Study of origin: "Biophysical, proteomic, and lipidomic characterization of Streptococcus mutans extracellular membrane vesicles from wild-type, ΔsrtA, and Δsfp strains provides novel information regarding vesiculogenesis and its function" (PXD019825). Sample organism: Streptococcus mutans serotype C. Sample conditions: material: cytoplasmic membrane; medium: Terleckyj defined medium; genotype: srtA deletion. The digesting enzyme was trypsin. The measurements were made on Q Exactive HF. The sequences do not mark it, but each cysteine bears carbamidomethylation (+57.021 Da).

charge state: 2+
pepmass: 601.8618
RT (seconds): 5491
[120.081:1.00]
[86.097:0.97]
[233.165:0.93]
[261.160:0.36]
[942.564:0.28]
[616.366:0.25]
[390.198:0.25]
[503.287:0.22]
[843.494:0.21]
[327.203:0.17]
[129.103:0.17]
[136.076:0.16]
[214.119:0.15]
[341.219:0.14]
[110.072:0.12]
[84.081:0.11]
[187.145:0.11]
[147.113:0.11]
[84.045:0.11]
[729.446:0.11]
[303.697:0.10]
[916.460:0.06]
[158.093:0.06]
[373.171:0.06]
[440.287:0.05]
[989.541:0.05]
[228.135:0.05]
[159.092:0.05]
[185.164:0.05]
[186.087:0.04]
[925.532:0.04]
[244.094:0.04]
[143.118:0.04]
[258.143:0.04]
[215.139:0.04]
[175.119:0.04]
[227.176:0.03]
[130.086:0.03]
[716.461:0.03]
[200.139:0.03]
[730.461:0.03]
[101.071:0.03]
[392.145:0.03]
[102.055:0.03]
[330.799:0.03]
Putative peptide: FIVNILLNEK
Reliability: 0.99
Cleavages seen: 7 of 9; Protein: Phosphoribosylformylglycinamidine synthase (IGS65_007835, A0AAX1K1G7); Location: 1052-1061; Organism: Streptococcus mutans; Residues the ladder does not order: F1-I2, N8-E9
Fragment ions: 147.113 is y1; 390.198 is y3; 503.287 is y4; 616.366 is y5; 729.446 is y6; 843.494 is y7; 942.564 is y8; 261.160 is b2; 129.103 is y1-H2O; 130.086 is y1-NH3; 258.143 is y2-H2O; 373.171 is y3-NH3; 925.532 is y8-NH3; 233.165 is a2; 200.139 is NI-CO internal; 214.119 is VN internal; 227.176 is IL internal; 228.135 is NI internal; 244.094 is NE internal; 327.203 is IVN internal; 341.219 is NIL internal; 440.287 is IVNI internal; 84.045 is Imm-E-H2O; 84.081 is Imm-K-NH3; 86.097 is Imm-L/I; 102.055 is Imm-E; 120.081 is Imm-F